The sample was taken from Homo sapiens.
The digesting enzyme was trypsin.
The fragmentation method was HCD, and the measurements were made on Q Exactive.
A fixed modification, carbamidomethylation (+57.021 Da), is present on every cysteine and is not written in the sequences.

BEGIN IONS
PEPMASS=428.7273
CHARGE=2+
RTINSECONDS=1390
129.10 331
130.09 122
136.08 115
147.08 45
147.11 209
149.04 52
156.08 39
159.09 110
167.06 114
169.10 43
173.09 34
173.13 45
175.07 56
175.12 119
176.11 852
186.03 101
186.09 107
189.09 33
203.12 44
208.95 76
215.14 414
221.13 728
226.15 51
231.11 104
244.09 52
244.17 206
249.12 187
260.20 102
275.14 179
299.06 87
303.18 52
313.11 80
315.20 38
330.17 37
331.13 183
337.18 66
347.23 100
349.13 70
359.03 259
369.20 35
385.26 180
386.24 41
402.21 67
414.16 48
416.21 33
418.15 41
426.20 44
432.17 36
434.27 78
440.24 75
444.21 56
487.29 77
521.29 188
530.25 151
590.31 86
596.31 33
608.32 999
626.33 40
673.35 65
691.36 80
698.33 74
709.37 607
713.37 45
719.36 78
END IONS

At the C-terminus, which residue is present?
The residue is lysine (K).

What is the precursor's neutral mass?
By the relation M = (m/z − 1.00728) × 2, M is 855.440 Da.

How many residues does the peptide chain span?
Residue count: 8.

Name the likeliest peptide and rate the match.
1. FTSSSSIK	confident

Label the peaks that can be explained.
ion	m/z
y6	608.32
a2	221.13
y7	709.37
y1-H2O	129.10
y1	147.11
y5	521.29
b2	249.12
y1-NH3	130.09
b2-H2O	231.11
y2	260.20
y3	347.23
y6-H2O	590.31
y7-H2O	691.36
internal SSSS	349.13
internal SS	175.07
internal SS-CO	147.08
internal TS	189.09

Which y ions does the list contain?
y1, y2, y3, y5, y6 and y7.

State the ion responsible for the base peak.
That's y6 at m/z 608.32, in other words the last 6 residues (SSSSIK), charge 1+.

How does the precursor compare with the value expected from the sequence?
Error +7.3 ppm vs. calculated m/z 428.7242.

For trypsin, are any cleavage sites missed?
No missed sites.